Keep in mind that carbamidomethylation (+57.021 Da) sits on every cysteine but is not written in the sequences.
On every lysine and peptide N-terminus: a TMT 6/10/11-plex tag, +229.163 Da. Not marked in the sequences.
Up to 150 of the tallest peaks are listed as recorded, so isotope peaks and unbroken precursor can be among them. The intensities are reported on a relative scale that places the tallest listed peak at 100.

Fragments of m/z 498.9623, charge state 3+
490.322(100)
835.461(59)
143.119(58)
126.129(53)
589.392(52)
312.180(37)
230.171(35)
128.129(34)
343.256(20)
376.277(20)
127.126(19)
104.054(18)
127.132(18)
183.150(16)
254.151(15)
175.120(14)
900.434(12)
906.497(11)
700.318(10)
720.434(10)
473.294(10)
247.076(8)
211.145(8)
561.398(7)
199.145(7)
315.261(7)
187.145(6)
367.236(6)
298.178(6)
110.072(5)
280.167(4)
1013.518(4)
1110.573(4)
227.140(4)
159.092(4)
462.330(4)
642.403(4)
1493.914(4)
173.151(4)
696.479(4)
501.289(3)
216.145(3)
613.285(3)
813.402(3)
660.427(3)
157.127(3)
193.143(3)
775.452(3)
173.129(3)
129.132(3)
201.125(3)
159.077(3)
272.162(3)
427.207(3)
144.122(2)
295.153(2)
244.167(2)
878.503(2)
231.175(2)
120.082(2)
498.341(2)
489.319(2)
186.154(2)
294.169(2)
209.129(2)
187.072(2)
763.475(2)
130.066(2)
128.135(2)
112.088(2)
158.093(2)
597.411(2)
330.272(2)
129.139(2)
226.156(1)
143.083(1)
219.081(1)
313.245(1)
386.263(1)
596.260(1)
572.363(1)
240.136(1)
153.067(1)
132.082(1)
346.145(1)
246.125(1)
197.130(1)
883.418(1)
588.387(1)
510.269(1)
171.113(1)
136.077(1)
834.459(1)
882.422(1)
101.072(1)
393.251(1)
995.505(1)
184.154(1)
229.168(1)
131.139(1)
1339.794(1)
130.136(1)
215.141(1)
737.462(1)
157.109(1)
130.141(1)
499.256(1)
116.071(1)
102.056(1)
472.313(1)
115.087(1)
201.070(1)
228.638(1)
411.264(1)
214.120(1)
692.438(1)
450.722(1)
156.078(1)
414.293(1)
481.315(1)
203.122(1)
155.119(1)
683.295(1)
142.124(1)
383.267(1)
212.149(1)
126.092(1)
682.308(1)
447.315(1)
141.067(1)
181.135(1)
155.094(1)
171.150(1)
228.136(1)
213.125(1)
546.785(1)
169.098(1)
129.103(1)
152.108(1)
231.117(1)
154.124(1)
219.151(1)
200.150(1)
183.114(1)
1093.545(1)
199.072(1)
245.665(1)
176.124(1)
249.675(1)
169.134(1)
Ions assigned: 376.277 -> y1, 245.665 -> y2²⁺, 660.427 -> y4, 775.452 -> y5, 343.256 -> b1, 490.322 -> b2, 589.392 -> b3, 720.434 -> b4, 835.461 -> b5, 906.497 -> b6, 473.294 -> y2-NH3, 572.363 -> y3-NH3, 472.313 -> b2-H2O, 315.261 -> a1, 462.330 -> a2, 561.398 -> a3, 692.438 -> a4, 878.503 -> a6, 143.119 -> internal AV-CO, 159.077 -> internal DA-CO, 171.113 -> internal AV, 187.072 -> internal DA, 203.122 -> internal VM-CO, 214.120 -> internal VN, 219.081 -> internal MD-CO, 231.117 -> internal VM, 247.076 -> internal MD, 346.145 -> internal VMD, 104.054 -> imm. M, 120.082 -> imm. F, 230.171 -> intact tag, 126.129 -> reporter, 127.126 -> reporter, 127.132 -> reporter, 128.129 -> reporter, 128.135 -> reporter, 129.132 -> reporter, 129.139 -> reporter, 130.136 -> reporter, 130.141 -> reporter, 131.139 -> reporter, 144.122 -> internal AV-CO isotope, 231.175 -> intact tag isotope
Possible peptides:
#1 LFVMDAVNK, probability 99%
Mods: only the fixed ones | Monoisotopic mass: 1493.8682 Da | Precursor mass error: -2.1 ppm | Share of listed intensity explained: 67% | Bonds covered: 8 of 8 | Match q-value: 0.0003 | Cleavage: one end was not made by the enzyme

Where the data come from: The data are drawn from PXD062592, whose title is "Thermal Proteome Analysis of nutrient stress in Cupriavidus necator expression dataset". Species: Cupriavidus necator H16. Recorded for this sample: strain: H16; material: cells. The protease here was trypsin. Measurements were performed with Q Exactive as the instrument. Processing: isotope clusters collapsed and converted to charge 1; other peaks left as measured.